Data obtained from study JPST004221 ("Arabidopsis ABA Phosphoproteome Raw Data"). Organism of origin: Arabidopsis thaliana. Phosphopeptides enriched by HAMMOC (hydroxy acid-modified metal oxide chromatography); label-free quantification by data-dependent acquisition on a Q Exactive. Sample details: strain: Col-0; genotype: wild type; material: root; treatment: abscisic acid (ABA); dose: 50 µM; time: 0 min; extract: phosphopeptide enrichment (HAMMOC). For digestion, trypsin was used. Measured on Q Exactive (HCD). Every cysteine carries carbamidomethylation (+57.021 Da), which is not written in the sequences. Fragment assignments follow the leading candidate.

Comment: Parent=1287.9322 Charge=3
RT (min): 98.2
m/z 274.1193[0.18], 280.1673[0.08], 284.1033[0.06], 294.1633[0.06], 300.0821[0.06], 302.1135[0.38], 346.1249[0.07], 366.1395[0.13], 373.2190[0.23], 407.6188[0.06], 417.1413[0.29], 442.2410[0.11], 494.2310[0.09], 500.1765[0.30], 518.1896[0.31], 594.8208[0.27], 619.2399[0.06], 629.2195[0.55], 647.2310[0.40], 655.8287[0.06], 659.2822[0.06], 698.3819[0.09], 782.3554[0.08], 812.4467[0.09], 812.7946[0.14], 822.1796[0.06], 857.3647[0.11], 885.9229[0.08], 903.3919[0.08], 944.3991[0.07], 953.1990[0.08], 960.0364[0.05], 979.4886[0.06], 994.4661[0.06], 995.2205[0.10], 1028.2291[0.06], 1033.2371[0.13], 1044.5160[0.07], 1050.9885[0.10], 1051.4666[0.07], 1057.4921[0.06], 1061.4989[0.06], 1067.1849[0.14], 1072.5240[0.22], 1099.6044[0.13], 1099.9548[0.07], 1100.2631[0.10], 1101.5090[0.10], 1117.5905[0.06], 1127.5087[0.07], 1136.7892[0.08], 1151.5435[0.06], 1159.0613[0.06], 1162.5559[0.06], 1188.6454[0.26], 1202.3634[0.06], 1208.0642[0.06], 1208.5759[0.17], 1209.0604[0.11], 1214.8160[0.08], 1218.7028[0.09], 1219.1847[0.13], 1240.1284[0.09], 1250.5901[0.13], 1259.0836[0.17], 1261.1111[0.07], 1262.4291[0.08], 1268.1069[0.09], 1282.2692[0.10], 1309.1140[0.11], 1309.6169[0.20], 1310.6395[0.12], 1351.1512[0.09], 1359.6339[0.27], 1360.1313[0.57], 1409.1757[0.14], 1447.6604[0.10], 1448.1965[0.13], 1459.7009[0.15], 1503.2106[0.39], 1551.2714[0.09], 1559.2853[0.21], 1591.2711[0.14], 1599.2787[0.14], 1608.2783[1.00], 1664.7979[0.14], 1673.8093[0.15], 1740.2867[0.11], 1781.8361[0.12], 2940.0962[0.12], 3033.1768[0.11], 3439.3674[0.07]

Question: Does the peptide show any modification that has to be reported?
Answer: Yes, this peptide carries phosphorylation on S32.

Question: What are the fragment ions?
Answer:
373.2190	y3
782.3554	y6
1310.6395	y11
655.8287	y11++
885.9229	y16++
1050.9885	y19++
1101.5090	y20++
1208.0642	y22++
1309.1140	y24++
1359.6339	y25++
1409.1757	y26++
1459.7009	y27++
1503.2106	y28++
1608.2783	y30++
302.1135	b2
417.1413	b3
518.1896	b4
647.2310	b5
857.3647	b7
944.3991	b8
1447.6604	b13
442.2410	y4-H3PO4
812.4467	y7-H3PO4
1159.0613	y22-H3PO4++
1559.2853	y30-H3PO4++
1599.2787	y30-H2O++
284.1033	b2-H2O
500.1765	b4-H2O
629.2195	b5-H2O
274.1193	a2
619.2399	a5
346.1249	int. DTE
1208.5759	y22++ isotope
1309.6169	y24++ isotope
1360.1313	y25++ isotope

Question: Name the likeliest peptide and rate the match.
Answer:
* DWDTEPLSTVTTTNVTNSESSSAQLSSLQNKS(ph)PTR (confident, 98%)

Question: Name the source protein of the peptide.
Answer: SAC3 family protein A (SAC3A, F4IUY8), residues 508 to 542; the same sequence is also encoded elsewhere (other genes: 4).